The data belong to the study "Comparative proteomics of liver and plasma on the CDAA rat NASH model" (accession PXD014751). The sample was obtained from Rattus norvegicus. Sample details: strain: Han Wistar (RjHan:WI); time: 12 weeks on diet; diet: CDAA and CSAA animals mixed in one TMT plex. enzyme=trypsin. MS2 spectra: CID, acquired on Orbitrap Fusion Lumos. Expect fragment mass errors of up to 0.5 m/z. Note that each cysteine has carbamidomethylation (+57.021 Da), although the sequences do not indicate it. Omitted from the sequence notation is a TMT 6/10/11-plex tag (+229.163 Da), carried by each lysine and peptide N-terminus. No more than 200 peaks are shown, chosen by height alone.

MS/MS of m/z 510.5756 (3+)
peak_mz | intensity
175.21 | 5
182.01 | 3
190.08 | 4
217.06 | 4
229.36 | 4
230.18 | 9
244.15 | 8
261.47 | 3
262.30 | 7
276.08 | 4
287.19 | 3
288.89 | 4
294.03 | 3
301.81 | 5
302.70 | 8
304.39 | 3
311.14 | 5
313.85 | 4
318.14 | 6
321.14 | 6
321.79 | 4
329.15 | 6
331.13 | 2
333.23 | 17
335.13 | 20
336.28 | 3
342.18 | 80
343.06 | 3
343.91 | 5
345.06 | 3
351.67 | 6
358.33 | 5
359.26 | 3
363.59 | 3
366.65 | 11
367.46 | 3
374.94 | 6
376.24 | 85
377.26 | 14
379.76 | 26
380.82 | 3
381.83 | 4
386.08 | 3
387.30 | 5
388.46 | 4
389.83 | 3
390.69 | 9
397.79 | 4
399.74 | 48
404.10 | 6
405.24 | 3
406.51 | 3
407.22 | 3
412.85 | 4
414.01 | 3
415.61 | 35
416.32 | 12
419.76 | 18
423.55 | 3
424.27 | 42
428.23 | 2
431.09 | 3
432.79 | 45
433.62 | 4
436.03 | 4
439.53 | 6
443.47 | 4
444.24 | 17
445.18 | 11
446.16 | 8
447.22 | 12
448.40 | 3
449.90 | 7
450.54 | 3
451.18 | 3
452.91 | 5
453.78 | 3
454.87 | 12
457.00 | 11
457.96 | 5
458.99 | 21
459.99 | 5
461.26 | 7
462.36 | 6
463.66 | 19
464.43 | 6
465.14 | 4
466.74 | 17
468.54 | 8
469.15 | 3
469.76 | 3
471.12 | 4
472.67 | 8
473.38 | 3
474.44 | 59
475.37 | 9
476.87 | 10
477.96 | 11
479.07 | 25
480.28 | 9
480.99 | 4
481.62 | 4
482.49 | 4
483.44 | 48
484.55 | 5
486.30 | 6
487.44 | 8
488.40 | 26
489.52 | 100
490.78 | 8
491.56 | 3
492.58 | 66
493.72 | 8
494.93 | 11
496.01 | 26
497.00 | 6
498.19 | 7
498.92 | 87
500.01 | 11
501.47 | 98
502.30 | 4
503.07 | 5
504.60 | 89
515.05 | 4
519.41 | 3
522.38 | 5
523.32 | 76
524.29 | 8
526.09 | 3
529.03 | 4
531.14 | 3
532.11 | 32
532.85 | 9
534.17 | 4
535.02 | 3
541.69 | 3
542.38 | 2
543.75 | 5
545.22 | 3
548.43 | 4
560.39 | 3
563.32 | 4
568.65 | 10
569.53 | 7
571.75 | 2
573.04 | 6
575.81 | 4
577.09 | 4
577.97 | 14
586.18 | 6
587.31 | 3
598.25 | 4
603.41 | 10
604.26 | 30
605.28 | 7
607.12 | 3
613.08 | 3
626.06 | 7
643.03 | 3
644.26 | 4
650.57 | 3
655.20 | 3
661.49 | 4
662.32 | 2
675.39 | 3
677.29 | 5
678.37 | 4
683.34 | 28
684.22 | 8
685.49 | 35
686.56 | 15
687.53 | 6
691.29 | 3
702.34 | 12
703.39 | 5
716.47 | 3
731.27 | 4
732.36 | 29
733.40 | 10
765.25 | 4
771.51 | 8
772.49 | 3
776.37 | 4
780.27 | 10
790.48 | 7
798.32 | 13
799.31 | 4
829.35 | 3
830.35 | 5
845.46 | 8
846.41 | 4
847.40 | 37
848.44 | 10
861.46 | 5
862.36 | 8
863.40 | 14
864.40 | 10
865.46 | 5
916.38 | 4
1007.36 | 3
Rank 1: DVCQDCM[Oxidation]K (prob. 0.99)
Modifications: oxidation on M7
Monoisotopic mass: 1528.7090 Da
Error: -2.6 ppm
Intensity explained: 27%
Bonds covered: 6 of 7
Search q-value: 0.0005
Protein: Prosaposin (Psap, P10960)
Position in protein: 195-202
Protein's organism: Rattus norvegicus
Neutral mass: 1528.705 Da
Labelled peaks:
376.24: y1
523.32: y2
683.34: y3
342.18: y3 2+
798.32: y4
399.74: y4 2+
463.66: y5 2+
444.24: b2
604.26: b3
732.36: b4
366.65: b4 2+
847.40: b5
424.27: b5 2+
1007.36: b6
577.97: b7 2+
454.87: y5-H2O 2+
416.32: a2
377.26: y1 13C
524.29: y2 13C
605.28: b3 13C
684.22: y3 13C
733.40: b4 13C
799.31: y4 13C
848.44: b5 13C